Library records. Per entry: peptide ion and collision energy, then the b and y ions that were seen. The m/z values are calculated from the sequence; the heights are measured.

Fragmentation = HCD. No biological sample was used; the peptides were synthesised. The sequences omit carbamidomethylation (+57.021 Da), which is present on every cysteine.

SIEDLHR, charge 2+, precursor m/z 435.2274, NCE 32
201.123;100 b2
175.119;62 y1
669.331;43 y5
425.262;12 y3
540.289;10 y4

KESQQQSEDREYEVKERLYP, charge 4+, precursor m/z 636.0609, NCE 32
116.071;100 y1
819.356;51 b13 2+
677.362;43 y5
809.391;38 b19 3+
452.766;37 y7 2+
906.942;31 y14 2+
762.033;26 y18 3+
805.047;21 y19 3+
805.457;21 y6
403.232;19 y6 2+
258.145;16 b2
754.834;14 b12 2+
1035.000;13 y16 2+
970.971;12 y15 2+
279.134;11 y2
755.036;11 b18 3+
868.890;11 b14 2+
673.303;10 b11 2+
741.391;10 y11 2+
717.342;9 b17 3+
601.294;9 b5
548.319;9 y4
301.151;8 b5 2+
863.426;8 y13 2+
598.819;8 y9 2+
798.904;8 y12 2+
904.525;7 y7
473.235;7 b4
532.939;6 y12 3+
665.308;5 b16 3+
494.596;4 y11 3+
733.022;4 y17 3+
1033.568;3 y8
608.781;3 b10 2+
345.177;3 b3
816.385;3 b7
237.121;3 b4 2+
173.092;3 b3 2+
729.353;3 b6
647.650;2 y15 3+
365.180;2 b6 2+
408.696;2 b7 2+
575.953;2 y13 3+

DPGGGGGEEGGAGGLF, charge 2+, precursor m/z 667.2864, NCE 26
1055.402;100 b14
166.086;30 y1
1168.487;23 b15
870.322;22 b11
941.360;18 b12
279.170;17 y2
998.381;17 b13
756.279;10 b9
813.301;9 b10

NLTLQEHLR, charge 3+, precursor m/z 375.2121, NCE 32
682.363;100 y5
554.305;74 y4
175.119;70 y1
288.203;58 y2
425.262;51 y3
398.227;29 y6 2+
795.447;15 y6
213.135;14 y3 2+
341.685;12 y5 2+
448.751;9 y7 2+
228.134;7 b2
277.656;4 y4 2+
896.495;3 y7
329.182;1 b3

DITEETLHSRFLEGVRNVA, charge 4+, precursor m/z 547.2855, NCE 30
653.341;100 y17 3+
864.463;32 y15 2+
692.876;26 y12 2+
799.942;18 y14 2+
624.346;16 y11 2+
229.118;13 b2
619.659;11 y16 3+
749.418;11 y13 2+
576.644;9 y15 3+
615.357;6 y6
744.400;4 y7
928.984;4 y16 2+
462.253;3 y12 3+
533.630;3 y14 3+
580.830;2 y10 2+
189.123;2 y2
1004.552;2 y9
330.166;1 b3
857.484;1 y8
558.336;1 y5
459.267;1 y4
499.948;1 y13 3+

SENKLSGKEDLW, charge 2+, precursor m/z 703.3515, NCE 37
217.082;100 b2
205.097;79 y1
572.304;71 b5
544.765;44 b10 2+
834.399;40 y7
331.125;25 b3
318.181;24 y2
947.483;21 y8
659.336;20 b6
747.367;18 y6
459.220;18 b4
1088.522;17 b10
690.346;11 y5
844.452;10 b8
716.357;10 b7
487.251;9 b9 2+
1075.578;9 y9
1201.606;5 b11
1189.621;5 y10
601.307;4 b11 2+
973.495;4 b9
330.172;3 b6 2+
422.730;2 b8 2+
562.251;2 y4

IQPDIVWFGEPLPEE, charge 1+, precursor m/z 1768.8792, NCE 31
374.156;100 y3
584.293;39 y5
666.382;15 b6
852.461;13 b7
999.530;12 b8
567.314;11 b5
1103.504;10 y9
242.150;8 b2
454.230;8 b4
1185.594;7 b10
770.357;6 y7
487.240;5 y4
917.425;5 y8
713.335;5 y6
1056.551;5 b9
277.103;2 y2